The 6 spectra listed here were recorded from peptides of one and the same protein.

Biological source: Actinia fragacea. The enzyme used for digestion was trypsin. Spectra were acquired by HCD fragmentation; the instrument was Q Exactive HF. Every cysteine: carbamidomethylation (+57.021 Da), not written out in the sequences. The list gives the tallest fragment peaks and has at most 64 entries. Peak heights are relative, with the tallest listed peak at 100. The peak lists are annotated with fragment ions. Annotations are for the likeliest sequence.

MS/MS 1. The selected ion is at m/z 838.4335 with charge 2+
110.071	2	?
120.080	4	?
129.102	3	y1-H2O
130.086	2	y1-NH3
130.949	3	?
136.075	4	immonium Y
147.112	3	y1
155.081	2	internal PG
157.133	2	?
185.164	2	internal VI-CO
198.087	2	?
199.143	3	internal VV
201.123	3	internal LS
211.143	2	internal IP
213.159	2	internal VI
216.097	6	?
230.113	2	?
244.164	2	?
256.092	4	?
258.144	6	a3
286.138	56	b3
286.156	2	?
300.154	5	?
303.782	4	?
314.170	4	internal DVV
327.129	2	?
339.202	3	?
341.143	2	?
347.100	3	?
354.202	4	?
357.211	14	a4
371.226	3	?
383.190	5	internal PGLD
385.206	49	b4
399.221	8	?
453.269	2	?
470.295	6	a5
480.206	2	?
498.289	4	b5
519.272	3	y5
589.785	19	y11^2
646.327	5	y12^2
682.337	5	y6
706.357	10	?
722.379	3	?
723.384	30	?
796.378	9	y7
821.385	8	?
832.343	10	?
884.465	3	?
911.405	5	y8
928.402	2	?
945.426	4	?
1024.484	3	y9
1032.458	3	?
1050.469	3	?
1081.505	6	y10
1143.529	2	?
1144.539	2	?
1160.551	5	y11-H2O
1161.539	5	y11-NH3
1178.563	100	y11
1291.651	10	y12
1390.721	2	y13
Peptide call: ADVVIPGLDNYGDLSK
Probability correct: 0.99

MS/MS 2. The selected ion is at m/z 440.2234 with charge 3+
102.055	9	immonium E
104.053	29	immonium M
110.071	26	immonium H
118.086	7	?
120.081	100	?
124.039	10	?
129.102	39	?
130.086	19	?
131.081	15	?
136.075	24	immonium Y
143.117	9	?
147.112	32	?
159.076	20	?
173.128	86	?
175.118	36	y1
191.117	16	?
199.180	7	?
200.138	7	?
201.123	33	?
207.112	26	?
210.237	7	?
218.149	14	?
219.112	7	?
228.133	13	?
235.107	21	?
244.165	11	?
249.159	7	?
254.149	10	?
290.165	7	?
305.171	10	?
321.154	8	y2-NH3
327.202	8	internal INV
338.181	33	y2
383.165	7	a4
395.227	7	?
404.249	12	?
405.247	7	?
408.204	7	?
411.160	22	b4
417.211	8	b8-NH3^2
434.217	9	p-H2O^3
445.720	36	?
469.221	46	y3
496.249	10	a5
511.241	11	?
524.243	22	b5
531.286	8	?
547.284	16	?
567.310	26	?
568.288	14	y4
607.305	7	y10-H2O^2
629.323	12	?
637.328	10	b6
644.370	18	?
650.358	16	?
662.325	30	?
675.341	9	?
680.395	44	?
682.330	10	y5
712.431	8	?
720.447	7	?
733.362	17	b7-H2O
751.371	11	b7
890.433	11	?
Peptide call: SGEHIINVMYR
Probability correct: 0.99

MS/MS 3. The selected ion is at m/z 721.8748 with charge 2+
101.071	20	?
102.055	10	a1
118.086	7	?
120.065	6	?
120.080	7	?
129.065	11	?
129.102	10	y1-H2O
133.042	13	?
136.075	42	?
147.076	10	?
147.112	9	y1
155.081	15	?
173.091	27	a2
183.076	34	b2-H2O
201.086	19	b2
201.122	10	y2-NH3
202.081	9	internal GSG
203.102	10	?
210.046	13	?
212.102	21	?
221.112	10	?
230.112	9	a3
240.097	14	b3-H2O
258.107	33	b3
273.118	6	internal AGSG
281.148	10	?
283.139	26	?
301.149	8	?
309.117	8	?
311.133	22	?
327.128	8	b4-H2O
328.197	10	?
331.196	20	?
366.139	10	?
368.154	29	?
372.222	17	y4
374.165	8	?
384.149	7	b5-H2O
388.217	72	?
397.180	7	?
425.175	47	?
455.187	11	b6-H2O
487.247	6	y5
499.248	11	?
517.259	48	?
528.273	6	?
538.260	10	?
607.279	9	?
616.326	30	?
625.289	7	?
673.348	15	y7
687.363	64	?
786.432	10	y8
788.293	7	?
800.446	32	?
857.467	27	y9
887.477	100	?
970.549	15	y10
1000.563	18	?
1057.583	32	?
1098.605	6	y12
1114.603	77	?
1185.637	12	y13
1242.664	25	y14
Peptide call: EAGSGALALSVDGPAK
Probability correct: 0.99

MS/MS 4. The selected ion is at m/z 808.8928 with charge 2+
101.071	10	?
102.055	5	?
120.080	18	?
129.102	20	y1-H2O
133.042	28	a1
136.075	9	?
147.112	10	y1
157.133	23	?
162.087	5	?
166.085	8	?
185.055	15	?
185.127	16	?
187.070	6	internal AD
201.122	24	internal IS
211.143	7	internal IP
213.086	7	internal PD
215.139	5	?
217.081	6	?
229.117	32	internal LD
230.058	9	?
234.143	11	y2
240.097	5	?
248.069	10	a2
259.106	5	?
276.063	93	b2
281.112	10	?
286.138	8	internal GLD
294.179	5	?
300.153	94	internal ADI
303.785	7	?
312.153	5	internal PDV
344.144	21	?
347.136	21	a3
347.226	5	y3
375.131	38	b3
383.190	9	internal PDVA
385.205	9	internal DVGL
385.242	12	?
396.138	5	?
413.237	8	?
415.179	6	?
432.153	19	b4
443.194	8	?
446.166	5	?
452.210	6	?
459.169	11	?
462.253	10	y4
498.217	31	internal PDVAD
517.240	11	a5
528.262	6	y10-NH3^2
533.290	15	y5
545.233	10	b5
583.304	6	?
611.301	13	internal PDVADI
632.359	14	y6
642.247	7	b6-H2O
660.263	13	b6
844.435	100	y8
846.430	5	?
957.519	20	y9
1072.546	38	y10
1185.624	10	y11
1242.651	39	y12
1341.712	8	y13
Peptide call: CDVGLDIPDVADISK
Probability correct: 0.99

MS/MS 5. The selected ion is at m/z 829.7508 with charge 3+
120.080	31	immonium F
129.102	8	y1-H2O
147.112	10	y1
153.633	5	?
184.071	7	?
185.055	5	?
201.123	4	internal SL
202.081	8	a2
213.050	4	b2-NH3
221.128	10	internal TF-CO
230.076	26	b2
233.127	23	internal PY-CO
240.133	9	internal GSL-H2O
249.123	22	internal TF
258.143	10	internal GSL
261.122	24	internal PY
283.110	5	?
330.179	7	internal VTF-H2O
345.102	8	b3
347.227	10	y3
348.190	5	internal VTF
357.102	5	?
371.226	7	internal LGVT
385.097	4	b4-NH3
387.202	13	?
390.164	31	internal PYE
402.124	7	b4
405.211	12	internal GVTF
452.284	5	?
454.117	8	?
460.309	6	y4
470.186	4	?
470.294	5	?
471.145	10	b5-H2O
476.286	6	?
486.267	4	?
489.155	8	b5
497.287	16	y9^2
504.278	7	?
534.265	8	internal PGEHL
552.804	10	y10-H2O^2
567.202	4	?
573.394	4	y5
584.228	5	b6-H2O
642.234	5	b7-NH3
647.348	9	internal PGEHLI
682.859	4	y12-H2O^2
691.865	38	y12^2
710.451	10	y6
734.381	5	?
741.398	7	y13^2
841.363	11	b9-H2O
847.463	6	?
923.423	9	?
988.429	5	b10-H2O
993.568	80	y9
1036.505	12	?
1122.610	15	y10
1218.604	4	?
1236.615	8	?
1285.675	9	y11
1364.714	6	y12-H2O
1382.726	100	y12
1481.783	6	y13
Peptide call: NDDGSLGVTFVPYEPGEHLISIK
Probability correct: 0.99

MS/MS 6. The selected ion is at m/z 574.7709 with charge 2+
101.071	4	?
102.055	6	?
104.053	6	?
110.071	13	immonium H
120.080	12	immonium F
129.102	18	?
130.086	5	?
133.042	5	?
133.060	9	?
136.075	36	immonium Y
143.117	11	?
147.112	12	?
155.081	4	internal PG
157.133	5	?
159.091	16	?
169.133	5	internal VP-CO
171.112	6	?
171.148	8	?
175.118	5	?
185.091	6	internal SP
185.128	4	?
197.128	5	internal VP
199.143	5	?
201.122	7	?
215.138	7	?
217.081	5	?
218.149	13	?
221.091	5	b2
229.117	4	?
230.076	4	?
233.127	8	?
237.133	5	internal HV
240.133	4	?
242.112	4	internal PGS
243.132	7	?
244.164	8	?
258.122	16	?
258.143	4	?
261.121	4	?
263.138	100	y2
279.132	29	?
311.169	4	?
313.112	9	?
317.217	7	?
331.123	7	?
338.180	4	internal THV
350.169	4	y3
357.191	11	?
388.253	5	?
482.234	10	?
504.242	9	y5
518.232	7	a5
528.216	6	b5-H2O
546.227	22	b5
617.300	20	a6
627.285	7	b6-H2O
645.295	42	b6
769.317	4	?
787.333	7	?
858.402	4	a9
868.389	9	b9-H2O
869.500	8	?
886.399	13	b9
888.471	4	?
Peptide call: YGSTHVPGSPF
Probability correct: 0.99

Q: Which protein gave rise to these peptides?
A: Filamin-A-like (LOC116305872, A0A6P8IWE9, Actinia tenebrosa).